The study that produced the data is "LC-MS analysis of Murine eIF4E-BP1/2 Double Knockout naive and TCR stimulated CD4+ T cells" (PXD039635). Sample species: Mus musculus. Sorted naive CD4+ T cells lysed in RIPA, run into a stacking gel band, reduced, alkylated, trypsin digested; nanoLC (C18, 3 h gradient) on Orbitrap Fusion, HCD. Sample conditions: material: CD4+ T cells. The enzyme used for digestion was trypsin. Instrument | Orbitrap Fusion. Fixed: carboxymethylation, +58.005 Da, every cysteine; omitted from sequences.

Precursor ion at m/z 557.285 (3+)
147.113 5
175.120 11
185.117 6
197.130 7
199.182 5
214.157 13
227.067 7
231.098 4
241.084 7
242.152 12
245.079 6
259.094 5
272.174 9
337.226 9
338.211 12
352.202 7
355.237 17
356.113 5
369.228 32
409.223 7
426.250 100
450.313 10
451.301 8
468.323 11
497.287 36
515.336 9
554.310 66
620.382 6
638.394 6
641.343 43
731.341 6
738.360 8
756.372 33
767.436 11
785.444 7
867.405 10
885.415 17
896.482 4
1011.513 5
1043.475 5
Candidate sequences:
1. QILLSTEEDSGAGPPR 99%
Modifications: none
Matched intensity: 90%
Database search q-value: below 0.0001
Taxon: Mus musculus
Residues whose order the peaks leave open: Q1-I2, S5-E7
Ions assigned:
y1	175.12
y3^2	185.12
a2	214.16
internal ED-H2O	227.07
internal TE	231.10
internal EE-H2O	241.08
b2	242.15
internal ED	245.08
internal EE	259.09
y2	272.17
b3-H2O	337.23
b3-NH3	338.21
y3-NH3	352.20
b3	355.24
y3	369.23
y4-NH3	409.22
y4	426.25
b4-H2O	450.31
b4	468.32
y5	497.29
y6	554.31
b6-H2O	638.39
y7	641.34
y8-H2O	738.36
y8	756.37
b7-H2O	767.44
b7	785.44
y9-H2O	867.41
y9	885.42
b8-H2O	896.48
b9-H2O	1011.51